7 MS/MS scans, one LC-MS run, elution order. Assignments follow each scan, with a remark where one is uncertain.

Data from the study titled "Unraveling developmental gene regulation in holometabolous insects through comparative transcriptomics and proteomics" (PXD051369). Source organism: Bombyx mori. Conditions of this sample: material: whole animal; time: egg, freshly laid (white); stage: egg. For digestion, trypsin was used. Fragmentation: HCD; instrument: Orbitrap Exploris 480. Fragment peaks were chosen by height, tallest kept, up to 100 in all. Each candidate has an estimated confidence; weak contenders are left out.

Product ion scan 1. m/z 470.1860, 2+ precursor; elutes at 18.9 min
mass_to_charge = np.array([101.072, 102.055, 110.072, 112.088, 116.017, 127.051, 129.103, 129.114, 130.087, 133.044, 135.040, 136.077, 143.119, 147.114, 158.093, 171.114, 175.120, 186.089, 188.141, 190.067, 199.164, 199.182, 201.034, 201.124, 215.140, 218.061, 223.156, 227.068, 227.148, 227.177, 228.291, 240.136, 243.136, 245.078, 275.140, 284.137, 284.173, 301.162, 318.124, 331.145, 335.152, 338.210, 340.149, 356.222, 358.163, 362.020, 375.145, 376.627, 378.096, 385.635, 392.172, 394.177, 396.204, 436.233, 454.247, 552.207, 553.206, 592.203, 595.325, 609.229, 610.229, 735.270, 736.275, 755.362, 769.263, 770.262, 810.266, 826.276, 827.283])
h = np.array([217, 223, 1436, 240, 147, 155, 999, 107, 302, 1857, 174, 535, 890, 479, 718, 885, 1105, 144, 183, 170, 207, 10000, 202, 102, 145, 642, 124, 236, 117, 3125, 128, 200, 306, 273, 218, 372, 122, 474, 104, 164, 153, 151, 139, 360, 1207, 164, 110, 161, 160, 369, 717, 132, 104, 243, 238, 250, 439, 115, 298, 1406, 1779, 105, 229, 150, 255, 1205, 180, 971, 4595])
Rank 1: IGC[+57.0215]GC[+57.0215]GC[+57.0215]R
Reliability: 0.99
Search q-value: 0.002
Neutral mass: 938.357 Da
Peak labels:
- 112.088: R-NH3 immonium
- 129.114: R immonium
- 133.044: C(cam) immonium
- 143.119: a2
- 158.093: y1-NH3
- 171.114: b2
- 175.120: y1
- 318.124: y2-NH3
- 331.145: b3
- 335.152: y2
- 375.145: y3-NH3
- 392.172: y3
- 552.207: y4
- 592.203: y5-NH3
- 609.229: y5
- 769.263: y6
- 826.276: y7

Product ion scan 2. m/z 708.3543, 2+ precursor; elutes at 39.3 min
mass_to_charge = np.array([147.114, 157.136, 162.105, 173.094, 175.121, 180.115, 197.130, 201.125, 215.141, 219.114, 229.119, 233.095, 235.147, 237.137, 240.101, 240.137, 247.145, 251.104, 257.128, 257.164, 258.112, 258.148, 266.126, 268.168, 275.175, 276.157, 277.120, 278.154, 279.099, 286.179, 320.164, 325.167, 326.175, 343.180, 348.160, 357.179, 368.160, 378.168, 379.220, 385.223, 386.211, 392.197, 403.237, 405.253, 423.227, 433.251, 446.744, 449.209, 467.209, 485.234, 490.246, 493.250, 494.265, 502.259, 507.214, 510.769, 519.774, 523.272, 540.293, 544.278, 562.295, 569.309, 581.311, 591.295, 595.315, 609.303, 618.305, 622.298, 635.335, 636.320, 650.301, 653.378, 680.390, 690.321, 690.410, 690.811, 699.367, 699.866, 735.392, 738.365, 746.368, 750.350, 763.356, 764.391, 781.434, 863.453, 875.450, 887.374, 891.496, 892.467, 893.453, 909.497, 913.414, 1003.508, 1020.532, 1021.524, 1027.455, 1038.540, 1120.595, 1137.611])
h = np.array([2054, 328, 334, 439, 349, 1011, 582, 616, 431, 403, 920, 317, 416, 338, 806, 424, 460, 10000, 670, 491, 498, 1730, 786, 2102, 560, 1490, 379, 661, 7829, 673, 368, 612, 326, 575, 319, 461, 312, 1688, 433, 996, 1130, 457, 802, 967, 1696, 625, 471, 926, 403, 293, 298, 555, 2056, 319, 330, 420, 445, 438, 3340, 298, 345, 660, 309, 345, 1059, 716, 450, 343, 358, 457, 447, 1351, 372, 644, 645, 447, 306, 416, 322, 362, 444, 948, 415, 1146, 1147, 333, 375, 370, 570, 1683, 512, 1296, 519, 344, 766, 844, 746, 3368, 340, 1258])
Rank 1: DYVEQQIHQQK
Reliability: 0.99
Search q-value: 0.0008
Neutral mass: 1414.694 Da
Peak labels:
- 147.114: y1
- 201.125: VE-CO internal
- 229.119: VE internal
- 240.101: EQ-H2O internal
- 251.104: a2
- 257.128: QQ internal
- 257.164: y2-H2O
- 258.112: EQ internal
- 258.148: y2-NH3
- 266.126: HQ internal
- 275.175: y2
- 279.099: b2
- 357.179: VEQ internal
- 378.168: b3
- 385.223: y3-H2O
- 403.237: y3
- 507.214: b4
- 510.769: y8-H2O²⁺
- 519.774: y8²⁺
- 540.293: y4
- 569.309: y9²⁺
- 653.378: y5
- 781.434: y6
- 892.467: y7-NH3
- 909.497: y7
- 1020.532: y8-H2O
- 1038.540: y8
- 1137.611: y9

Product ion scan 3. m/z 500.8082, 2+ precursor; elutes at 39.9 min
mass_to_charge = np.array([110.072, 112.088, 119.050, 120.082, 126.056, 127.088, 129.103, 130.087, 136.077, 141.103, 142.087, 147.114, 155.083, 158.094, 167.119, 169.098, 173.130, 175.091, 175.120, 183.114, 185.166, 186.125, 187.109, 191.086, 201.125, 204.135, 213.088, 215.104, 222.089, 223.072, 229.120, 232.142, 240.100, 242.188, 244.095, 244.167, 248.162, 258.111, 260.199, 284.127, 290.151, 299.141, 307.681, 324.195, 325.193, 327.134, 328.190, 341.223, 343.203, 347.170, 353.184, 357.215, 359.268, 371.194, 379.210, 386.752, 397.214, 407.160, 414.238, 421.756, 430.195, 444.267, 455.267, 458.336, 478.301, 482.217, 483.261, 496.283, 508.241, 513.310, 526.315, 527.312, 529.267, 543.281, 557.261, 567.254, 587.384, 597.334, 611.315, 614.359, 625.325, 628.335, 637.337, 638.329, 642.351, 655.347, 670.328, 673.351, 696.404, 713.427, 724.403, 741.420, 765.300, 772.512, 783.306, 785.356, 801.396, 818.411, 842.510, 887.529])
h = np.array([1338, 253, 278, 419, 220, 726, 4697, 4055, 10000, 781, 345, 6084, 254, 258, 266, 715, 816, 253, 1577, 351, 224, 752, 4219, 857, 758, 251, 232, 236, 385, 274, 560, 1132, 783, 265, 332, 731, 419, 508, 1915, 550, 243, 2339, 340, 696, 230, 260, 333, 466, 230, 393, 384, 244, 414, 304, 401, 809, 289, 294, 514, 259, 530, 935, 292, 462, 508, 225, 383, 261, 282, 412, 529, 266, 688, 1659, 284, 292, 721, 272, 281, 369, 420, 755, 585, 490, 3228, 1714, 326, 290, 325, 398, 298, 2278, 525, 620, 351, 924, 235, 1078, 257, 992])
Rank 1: LDK[+57.0215]EVVIK
Reliability: 0.75
Neutral mass: 999.602 Da
Peak labels:
- 129.103: y1-H2O
- 130.087: y1-NH3
- 147.114: y1
- 201.125: a2
- 229.120: b2
- 242.188: y2-H2O
- 260.199: y2
- 328.190: EVV internal
- 359.268: y3
- 386.752: y6²⁺
- 397.214: b3-NH3
- 414.238: b3
- 430.195: DK[+57.0215]E internal
- 444.267: y7²⁺
- 458.336: y4
- 513.310: K[+57.0215]EVV internal
- 529.267: DK[+57.0215]EV internal
- 543.281: b4
- 587.384: y5
- 614.359: a5
- 625.325: b5-NH3
- 642.351: b5
- 713.427: a6
- 741.420: b6
- 887.529: y7

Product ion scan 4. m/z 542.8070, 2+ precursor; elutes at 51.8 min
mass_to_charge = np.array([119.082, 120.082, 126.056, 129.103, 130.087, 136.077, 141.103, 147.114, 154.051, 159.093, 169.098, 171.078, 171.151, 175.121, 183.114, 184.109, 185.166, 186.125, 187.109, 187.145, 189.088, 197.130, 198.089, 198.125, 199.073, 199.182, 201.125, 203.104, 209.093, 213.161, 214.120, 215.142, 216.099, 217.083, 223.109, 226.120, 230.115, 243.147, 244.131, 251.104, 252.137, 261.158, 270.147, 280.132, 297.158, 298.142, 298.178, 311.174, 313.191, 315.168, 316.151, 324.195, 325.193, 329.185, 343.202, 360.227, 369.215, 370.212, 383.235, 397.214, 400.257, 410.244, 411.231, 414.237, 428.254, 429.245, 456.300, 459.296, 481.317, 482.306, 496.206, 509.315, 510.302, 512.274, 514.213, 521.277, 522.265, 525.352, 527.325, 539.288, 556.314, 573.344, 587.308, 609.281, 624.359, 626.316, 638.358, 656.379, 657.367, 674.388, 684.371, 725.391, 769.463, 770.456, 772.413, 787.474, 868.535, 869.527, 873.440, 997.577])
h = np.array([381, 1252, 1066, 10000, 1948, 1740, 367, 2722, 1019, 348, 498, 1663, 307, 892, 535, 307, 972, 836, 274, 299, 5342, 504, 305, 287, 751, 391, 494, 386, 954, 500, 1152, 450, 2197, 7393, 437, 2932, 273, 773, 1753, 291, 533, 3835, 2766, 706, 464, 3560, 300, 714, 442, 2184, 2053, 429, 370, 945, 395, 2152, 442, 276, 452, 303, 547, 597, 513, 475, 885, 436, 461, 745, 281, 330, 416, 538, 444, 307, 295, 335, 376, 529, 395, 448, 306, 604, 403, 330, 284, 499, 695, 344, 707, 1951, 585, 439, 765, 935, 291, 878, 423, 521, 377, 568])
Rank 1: unidentified
Neutral mass: 1083.599 Da

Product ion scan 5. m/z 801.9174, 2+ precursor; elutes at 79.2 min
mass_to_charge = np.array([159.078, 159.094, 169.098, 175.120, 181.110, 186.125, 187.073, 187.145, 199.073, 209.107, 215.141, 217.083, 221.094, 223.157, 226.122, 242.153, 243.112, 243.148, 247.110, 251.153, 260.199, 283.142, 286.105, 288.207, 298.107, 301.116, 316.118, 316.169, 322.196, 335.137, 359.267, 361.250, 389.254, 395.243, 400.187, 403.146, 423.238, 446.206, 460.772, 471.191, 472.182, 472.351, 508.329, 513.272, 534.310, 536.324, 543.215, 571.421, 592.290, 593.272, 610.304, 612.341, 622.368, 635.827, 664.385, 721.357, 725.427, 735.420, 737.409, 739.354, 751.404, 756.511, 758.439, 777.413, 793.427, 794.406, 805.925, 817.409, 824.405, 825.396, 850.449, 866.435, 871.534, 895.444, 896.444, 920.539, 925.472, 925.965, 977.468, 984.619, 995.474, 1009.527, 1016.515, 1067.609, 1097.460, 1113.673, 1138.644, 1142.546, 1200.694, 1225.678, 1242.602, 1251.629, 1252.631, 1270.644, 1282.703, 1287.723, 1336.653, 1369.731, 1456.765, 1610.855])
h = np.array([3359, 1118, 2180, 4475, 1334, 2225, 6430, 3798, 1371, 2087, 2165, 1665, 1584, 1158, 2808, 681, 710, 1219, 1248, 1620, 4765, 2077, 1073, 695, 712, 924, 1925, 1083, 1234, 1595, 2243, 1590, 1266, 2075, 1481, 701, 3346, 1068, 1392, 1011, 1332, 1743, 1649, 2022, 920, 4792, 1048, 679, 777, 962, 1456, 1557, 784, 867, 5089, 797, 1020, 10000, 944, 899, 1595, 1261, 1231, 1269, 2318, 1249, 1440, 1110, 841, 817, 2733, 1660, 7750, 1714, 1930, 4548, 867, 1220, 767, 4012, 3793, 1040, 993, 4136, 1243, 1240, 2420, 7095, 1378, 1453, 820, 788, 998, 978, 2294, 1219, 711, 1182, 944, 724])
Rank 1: GEESSEIN[+0.9840]GQVIVLK
Reliability: 0.99
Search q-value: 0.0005
Protein match: Inositol polyphosphate 1-phosphatase (101745603, A0A8R2AFX3)
Neutral mass: 1601.820 Da
Peak labels:
- 159.078: a2
- 187.073: b2
- 260.199: y2
- 298.107: b3-H2O
- 301.116: N[+0.9840]GQ internal
- 316.118: b3
- 359.267: y3
- 400.187: N[+0.9840]GQV internal
- 403.146: b4
- 472.351: y4
- 571.421: y5
- 756.511: y7
- 871.534: y8
- 984.619: y9
- 1113.673: y10
- 1200.694: y11
- 1287.723: y12

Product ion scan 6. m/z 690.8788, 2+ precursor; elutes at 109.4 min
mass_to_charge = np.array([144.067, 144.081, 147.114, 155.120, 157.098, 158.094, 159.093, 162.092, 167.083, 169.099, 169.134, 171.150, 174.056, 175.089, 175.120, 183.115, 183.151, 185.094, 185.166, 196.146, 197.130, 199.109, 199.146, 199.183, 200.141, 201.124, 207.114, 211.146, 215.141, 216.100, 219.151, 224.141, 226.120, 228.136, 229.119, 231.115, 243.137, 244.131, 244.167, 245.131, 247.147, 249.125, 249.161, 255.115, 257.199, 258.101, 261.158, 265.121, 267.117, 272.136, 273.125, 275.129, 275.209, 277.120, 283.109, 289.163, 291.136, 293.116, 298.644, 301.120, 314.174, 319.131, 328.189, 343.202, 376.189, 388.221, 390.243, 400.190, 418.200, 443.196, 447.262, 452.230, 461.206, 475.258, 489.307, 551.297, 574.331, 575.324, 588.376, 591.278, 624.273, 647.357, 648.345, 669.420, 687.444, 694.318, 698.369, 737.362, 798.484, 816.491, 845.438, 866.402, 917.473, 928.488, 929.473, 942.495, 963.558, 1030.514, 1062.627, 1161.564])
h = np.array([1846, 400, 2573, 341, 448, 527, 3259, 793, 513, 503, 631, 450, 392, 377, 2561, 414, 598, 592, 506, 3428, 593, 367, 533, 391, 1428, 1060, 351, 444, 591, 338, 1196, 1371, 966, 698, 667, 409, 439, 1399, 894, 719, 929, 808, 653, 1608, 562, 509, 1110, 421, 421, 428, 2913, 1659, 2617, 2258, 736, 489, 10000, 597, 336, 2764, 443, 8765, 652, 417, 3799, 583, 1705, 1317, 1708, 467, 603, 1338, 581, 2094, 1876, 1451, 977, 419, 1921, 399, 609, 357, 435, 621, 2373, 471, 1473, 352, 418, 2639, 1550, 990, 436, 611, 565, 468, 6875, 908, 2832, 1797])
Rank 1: [+42.0106]-EFVFEVVVDKK
Reliability: 0.85
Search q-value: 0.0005
Neutral mass: 1379.743 Da
Peak labels:
- 144.067: a1
- 147.114: y1
- 171.150: VV-CO internal
- 199.146: VV internal
- 201.124: EV-CO internal
- 219.151: FV-CO internal
- 229.119: EV internal
- 244.131: DK internal
- 247.147: FV internal
- 249.125: FE-CO internal
- 257.199: y2-H2O
- 275.209: y2
- 277.120: FE internal
- 291.136: a2
- 301.120: b2-H2O
- 314.174: VVD internal
- 319.131: b2
- 328.189: EVV internal
- 343.202: VDK internal
- 376.189: VFE internal
- 400.190: b3-H2O
- 418.200: b3
- 475.258: VFEV internal
- 489.307: y4
- 588.376: y5
- 687.444: y6
- 694.318: b5
- 798.484: y7-H2O
- 816.491: y7
- 963.558: y8
- 1062.627: y9

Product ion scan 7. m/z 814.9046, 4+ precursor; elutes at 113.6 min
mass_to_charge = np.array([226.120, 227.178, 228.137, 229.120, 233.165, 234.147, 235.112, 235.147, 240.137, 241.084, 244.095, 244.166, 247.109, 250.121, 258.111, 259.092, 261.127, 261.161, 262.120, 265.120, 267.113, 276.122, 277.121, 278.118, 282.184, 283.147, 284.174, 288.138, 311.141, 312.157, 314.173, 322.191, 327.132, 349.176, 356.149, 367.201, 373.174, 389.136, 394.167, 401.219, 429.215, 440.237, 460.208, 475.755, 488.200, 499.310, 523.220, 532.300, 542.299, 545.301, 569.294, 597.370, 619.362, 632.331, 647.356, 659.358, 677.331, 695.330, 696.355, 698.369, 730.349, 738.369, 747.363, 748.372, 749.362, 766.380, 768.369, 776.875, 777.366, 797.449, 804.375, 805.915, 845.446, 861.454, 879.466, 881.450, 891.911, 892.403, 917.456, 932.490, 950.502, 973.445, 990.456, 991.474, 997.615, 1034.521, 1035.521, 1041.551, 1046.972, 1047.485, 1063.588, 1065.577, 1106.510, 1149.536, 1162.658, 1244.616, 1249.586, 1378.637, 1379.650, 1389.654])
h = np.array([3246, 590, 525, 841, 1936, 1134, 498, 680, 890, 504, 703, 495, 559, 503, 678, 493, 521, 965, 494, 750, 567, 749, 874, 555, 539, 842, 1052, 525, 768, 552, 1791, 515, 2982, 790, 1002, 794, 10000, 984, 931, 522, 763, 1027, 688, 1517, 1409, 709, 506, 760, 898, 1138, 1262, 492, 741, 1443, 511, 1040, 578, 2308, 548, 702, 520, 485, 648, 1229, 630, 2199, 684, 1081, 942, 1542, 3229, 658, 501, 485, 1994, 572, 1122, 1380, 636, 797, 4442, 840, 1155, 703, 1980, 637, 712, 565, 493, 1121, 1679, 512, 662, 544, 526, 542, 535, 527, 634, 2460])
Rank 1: EHLDLSALALVFYTEYPEEHEQNEIHK selected as M+2
Reliability: 0.90
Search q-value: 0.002
Protein match: Proteasome assembly chaperone 1 (A0A8R2AQB5)
Neutral mass: 3255.589 Da (M+2 peak)
Peak labels:
- 267.113: b2
- 284.174: y2
- 356.149: PEE internal
- 394.167: YTE internal
- 440.237: b8²⁺
- 475.755: b9²⁺
- 532.300: b10²⁺
- 677.331: b6-H2O
- 748.372: b7-H2O
- 766.380: b7
- 861.454: b8-H2O
- 879.466: b8
- 891.911: y14²⁺
- 932.490: b9-H2O
- 950.502: b9
- 973.445: y15²⁺
- 1034.521: y8
- 1035.521: y8 isotope
- 1046.972: y16²⁺
- 1063.588: b10
- 1162.658: b11
- 1389.654: y11